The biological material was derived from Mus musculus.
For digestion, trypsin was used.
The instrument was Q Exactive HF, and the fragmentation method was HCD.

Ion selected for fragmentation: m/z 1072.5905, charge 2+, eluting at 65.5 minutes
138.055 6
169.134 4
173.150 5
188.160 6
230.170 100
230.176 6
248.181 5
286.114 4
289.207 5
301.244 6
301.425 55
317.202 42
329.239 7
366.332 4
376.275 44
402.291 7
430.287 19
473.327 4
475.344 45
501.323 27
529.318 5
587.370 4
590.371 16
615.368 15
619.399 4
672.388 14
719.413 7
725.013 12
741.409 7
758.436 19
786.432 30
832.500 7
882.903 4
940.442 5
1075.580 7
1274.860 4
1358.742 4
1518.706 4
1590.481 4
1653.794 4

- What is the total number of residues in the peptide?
  A total of 16 residues.

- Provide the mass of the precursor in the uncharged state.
  In daltons, 2143.166, from (m/z − 1.00728) × 2.

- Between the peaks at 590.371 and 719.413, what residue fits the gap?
  Subtraction gives 129.042, which matches the residue mass of glutamate (E) (129.043).

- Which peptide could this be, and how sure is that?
  (+229.16)-SIANGNPVSNELEDVK(+229.16)
Assignment confidence: 0.99

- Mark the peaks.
  230.170 → intact tag
286.114 → internal NGN
289.207 → a1+
317.202 → b1+
376.275 → y1+
402.291 → a2+
430.287 → b2+
473.327 → a3+
475.344 → y2+
501.323 → b3+
587.370 → a4+
590.371 → y3+
615.368 → b4+
672.388 → b5+
719.413 → y4+
758.436 → a6+
786.432 → b6+
832.500 → y5+
1075.580 → y7+
1358.742 → y10+

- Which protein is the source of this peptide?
  Isoform 2 of Sodium/potassium/calcium exchanger 4 (Slc24a4, Q8CGQ8-2), residues 261 to 276 (other genes whose proteins hold it: 2).

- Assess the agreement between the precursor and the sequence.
  theoretical_mz=1072.5836; error=+6.4 ppm.

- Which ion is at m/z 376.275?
  The peak at m/z 376.275 comes from y1+, that is, the last residue (K), charge 1+.